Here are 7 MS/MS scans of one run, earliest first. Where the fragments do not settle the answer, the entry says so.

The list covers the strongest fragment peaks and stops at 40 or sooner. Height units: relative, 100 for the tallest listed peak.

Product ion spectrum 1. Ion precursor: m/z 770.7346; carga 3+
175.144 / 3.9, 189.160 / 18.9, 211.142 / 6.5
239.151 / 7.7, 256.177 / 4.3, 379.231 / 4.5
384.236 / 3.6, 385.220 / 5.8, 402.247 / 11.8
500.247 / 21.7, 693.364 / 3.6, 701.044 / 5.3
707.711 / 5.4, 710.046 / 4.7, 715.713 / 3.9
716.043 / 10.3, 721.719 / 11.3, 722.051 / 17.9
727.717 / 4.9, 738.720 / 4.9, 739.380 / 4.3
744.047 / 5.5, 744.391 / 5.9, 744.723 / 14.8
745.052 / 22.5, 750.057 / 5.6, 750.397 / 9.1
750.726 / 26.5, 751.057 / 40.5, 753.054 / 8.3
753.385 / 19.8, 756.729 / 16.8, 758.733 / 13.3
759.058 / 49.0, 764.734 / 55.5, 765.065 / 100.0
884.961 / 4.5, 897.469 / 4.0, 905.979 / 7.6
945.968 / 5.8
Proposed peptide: VREDRGGRRVHRFQSPAGTE (60%)
Observed mass: 2309.182 Da
Annotated peaks: 905.979 is y16++, 256.177 is b2+, 385.220 is b3+, 500.247 is b4+, 897.469 is y16-NH3++, 239.151 is b2-NH3+, 764.734 is parent-H2O+++, 765.065 is parent-NH3+++

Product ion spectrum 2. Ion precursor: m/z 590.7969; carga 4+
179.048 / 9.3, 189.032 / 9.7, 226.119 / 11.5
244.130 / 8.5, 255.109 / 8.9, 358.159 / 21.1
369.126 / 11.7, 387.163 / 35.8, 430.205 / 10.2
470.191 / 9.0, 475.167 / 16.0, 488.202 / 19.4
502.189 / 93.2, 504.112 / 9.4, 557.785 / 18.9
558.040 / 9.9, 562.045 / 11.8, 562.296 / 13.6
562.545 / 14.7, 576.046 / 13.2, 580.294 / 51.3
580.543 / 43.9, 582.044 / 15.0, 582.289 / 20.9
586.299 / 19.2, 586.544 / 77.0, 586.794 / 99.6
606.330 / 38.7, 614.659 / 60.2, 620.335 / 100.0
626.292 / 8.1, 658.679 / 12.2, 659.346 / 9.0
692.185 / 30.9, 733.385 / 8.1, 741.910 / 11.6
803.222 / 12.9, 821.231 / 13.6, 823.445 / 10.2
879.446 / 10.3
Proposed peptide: DRDDGRYPPRPRPRPPAGGGGGG (90%)
Protein match: Glycoprotein Xg (XG, P55808) | Protein's organism: Homo sapiens | Observed mass: 2359.158 Da
Annotated peaks: 626.292 is y9+, 879.446 is y11+, 741.910 is y16++, 823.445 is y17++, 620.335 is y19+++, 658.679 is y20+++, 562.045 is y22++++, 387.163 is b3+, 502.189 is b4+, 358.159 is b6++, 733.385 is y16-NH3++, 255.109 is b2-NH3+, 586.299 is parent-H2O++++, 586.544 is parent-NH3++++, 226.119 is internal PAG, 562.296 is y22++++ M+1, 562.545 is y22++++ M+2, 586.794 is parent-NH3++++ M+1

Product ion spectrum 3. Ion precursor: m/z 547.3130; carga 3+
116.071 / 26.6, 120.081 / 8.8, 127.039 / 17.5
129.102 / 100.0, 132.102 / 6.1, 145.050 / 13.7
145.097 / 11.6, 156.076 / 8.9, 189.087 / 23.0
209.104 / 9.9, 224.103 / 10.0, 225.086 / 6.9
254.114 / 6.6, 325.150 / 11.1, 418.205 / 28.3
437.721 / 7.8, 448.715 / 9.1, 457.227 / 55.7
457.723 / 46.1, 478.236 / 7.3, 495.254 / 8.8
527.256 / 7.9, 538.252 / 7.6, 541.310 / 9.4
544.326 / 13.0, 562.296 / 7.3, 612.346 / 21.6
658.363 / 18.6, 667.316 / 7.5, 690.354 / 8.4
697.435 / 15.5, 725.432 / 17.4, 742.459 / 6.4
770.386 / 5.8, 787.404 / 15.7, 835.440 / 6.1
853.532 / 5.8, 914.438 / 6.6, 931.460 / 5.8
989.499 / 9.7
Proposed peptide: AARLEALKENGGARLA (90%)
Protein match: Apolipoprotein A-I (APOA1, P02647) | Protein's organism: Homo sapiens | Observed mass: 1638.917 Da
Annotated peaks: 544.326 is y6+, 658.363 is y7+, 787.404 is y8+, 541.310 is b5+, 612.346 is b6+, 725.432 is b7+, 853.532 is b8+, 770.386 is y8-NH3+, 697.435 is a7+

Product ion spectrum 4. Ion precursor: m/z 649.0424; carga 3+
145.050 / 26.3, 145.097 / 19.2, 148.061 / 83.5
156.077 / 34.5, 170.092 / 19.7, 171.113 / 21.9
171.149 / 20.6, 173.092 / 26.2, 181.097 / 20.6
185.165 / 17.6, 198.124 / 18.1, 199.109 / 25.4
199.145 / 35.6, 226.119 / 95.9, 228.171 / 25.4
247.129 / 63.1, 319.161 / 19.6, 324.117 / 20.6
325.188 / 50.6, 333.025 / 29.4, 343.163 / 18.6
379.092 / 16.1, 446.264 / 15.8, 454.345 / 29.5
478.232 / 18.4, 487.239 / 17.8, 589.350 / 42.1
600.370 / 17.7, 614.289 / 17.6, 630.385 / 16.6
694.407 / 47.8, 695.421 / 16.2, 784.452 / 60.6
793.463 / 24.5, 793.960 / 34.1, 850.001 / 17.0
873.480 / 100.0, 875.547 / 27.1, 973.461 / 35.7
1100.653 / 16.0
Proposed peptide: VRYTKKVPQVSTPTLVE (90%)
Protein match: Albumin (ALB, P02768) | Protein's organism: Homo sapiens | Observed mass: 1944.105 Da
Annotated peaks: 148.061 is y1+, 247.129 is y2+, 875.547 is b7+, 1100.653 is b9+, 600.370 is b10++, 694.407 is b12++, 793.463 is b14++, 850.001 is b15++, 784.452 is b14-H2O++, 325.188 is internal VPQ, 793.960 is b14++ M+1

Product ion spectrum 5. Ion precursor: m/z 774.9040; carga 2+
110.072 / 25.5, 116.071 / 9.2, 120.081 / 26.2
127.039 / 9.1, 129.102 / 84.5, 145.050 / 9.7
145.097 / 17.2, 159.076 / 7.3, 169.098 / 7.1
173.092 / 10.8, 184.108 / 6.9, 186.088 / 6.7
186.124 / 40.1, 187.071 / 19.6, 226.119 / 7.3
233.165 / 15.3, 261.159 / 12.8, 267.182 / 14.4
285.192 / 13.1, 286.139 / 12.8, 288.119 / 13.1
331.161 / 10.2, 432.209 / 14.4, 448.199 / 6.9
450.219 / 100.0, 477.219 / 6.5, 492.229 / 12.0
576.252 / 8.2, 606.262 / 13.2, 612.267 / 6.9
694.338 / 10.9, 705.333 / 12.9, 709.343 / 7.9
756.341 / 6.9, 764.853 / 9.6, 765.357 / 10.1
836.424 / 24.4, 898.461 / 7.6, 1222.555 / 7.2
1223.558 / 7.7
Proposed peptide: GKVEADIPGHGQEVL (60%)
Observed mass: 1547.793 Da
Annotated peaks: 836.424 is y8+, 186.124 is b2+, 285.192 is b3+, 169.098 is b2-NH3+, 267.182 is b3-H2O+, 110.072 is imm. H

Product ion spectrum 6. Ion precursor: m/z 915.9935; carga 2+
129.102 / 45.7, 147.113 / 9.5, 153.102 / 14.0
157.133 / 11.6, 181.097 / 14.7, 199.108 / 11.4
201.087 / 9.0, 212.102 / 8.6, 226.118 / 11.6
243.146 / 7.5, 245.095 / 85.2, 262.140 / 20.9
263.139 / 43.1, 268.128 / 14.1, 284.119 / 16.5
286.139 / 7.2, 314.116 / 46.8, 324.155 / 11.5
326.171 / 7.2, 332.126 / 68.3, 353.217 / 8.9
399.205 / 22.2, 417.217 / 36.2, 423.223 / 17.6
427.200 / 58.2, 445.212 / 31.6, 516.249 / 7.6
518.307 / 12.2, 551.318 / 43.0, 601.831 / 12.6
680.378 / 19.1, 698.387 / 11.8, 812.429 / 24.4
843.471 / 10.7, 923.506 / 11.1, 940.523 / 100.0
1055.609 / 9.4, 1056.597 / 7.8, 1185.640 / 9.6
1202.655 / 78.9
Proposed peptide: AIPM[Oxidation]SIPPEVKFNKPF (60%)
Observed mass: 1829.972 Da
Annotated peaks: 263.139 is y2+, 1202.655 is y10+, 601.831 is y10++, 516.249 is b5+, 1185.640 is y10-NH3+, 157.133 is a2+

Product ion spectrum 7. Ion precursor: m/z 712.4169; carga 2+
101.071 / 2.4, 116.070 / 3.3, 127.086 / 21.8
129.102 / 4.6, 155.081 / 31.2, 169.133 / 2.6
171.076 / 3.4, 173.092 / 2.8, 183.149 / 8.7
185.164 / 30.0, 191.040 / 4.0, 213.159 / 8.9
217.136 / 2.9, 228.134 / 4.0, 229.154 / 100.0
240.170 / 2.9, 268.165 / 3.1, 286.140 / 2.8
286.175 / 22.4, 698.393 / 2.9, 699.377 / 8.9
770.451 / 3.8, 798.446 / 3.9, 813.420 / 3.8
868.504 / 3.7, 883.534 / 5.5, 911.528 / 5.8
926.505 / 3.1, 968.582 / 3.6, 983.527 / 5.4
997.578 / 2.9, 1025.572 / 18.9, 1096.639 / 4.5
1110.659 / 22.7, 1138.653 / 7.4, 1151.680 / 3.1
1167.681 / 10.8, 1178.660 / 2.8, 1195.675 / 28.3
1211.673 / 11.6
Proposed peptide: VIDQSRVLNLGPI (99%)
Protein match: Uromodulin (UMOD, P07911) | Protein's organism: Homo sapiens | Observed mass: 1422.819 Da
Annotated peaks: 229.154 is y2+, 286.175 is y3+, 968.582 is y9+, 1096.639 is y10+, 1211.673 is y11+, 213.159 is b2+, 699.377 is b6+, 798.446 is b7+, 911.528 is b8+, 1025.572 is b9+, 1138.653 is b10+, 1195.675 is b11+, 268.165 is y3-H2O+, 1178.660 is b11-NH3+, 185.164 is a2+, 770.451 is a7+, 883.534 is a8+, 997.578 is a9+, 1110.659 is a10+, 1167.681 is a11+, 127.086 is internal GP-CO, 155.081 is internal GP, 228.134 is internal LN, 101.071 is imm. Q

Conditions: Source organism: Homo sapiens. Note that the peptides were measured with no protease digestion.